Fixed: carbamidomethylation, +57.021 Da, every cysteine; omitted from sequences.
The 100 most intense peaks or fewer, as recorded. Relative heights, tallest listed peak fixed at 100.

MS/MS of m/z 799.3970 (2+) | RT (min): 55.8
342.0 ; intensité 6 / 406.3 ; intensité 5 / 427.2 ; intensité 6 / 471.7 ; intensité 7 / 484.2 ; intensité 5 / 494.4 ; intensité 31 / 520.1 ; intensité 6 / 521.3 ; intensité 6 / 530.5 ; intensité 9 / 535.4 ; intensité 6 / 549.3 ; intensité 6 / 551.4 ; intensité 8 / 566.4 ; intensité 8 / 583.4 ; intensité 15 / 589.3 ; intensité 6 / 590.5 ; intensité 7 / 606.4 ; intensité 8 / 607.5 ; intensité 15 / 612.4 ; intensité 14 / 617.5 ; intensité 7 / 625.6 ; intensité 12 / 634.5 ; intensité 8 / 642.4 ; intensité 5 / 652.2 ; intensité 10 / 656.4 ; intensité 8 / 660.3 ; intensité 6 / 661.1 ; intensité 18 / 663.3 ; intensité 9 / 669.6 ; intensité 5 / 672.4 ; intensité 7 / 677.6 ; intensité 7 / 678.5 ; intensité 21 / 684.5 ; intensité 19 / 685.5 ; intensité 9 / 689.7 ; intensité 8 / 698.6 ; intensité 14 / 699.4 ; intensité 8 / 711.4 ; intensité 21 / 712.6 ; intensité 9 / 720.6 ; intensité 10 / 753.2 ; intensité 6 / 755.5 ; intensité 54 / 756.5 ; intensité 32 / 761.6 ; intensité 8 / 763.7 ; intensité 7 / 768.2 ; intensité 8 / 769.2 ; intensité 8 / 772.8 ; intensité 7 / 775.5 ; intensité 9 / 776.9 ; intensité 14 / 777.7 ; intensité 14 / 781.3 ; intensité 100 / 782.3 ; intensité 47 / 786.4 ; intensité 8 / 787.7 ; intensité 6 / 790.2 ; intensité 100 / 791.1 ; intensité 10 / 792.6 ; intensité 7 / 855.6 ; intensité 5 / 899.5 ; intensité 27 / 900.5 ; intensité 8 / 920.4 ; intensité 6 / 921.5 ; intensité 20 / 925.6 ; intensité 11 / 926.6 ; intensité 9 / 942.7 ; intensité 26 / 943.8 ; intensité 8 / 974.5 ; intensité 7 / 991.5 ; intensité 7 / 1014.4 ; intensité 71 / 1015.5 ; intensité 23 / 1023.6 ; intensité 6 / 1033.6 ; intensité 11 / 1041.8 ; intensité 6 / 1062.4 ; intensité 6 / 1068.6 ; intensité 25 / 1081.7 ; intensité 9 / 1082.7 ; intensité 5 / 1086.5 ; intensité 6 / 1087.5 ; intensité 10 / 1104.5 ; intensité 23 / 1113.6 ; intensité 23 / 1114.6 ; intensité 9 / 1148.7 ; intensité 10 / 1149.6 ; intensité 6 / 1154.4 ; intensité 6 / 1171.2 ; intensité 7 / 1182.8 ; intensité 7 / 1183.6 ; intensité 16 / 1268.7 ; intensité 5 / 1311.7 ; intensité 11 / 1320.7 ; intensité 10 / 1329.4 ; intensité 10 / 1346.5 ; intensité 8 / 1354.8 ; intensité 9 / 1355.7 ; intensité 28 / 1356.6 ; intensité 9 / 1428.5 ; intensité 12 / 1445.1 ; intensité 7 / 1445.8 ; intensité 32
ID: ASQQDFENALNQVK[+6.0201]
Confidence: very high, 99%
Calculated mass: 1596.7839 Da | Explained intensity: 27% | Bond coverage: 11 of 13 | From protein: Enoyl-CoA delta isomerase 2 (Eci2, Q9WUR2) | Residues: 36-49 | Species: Mus musculus | Order not shown by the fragments: A1-S2, N11-Q12
Peak assignments: y4+ 494.4, y5-NH3+ 590.5, y5+ 607.5, y11++ 656.4, b6-NH3+ 660.3, y6+ 678.5, y12++ 720.6, y7-NH3+ 775.5, precursor-H2O++ 790.2, y7+ 792.6, b8+ 920.4, y8+ 921.5, b9-NH3+ 974.5, b9+ 991.5, y9+ 1068.6, b10-H2O+ 1086.5, b10-NH3+ 1087.5, b10+ 1104.5, y10+ 1183.6, y11+ 1311.7, b12+ 1346.5, b13+ 1445.8

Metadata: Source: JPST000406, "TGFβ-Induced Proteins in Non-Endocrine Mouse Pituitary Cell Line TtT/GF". This sample is of Mus musculus origin. Experimental condition: strain: TtT/GF; material: cultured cells; silac mix: vehicle (light) and TGFβ (heavy); fraction: fraction 3. Proteolysis was carried out with trypsin. Run on LTQ Orbitrap. Low-resolution MS/MS; allow 0.5 m/z on fragment masses.